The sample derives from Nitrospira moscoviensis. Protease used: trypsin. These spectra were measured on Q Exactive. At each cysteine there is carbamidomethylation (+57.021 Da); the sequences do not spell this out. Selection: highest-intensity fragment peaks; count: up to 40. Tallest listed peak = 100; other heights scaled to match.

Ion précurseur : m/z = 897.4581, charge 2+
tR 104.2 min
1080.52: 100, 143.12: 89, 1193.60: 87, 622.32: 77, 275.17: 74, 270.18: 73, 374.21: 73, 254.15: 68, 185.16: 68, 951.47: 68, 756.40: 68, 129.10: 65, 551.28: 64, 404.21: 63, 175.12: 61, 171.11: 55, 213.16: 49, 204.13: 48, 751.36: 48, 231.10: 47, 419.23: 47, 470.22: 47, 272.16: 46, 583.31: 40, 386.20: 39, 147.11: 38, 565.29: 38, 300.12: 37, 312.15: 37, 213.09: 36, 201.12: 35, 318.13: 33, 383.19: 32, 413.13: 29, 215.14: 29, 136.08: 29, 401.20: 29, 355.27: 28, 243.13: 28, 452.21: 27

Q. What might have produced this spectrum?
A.
  GLTESLIESLEAFEAGK [very strong]

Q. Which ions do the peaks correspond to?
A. {"129.10": "y1-H2O", "143.12": "a2", "147.11": "y1", "171.11": "b2", "201.12": "SL internal", "204.13": "y2", "213.09": "TE-H2O internal", "215.14": "LT internal", "231.10": "TE internal", "243.13": "IE internal", "254.15": "b3-H2O", "272.16": "b3", "275.17": "y3", "300.12": "TES-H2O internal", "318.13": "TES internal", "383.19": "b4-H2O", "386.20": "y4-H2O", "401.20": "b4", "404.21": "y4", "470.22": "b5-H2O", "551.28": "y5", "583.31": "b6-H2O", "622.32": "y6", "751.36": "y7", "951.47": "y9", "1080.52": "y10", "1193.60": "y11"}

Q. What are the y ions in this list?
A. y1, y2, y3, y4, y5, y6, y7, y9, y10 and y11.

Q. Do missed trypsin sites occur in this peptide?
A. None were missed.

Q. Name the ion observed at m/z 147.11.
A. Peak m/z 147.11 -> y1: the last residue (K), charge 1+.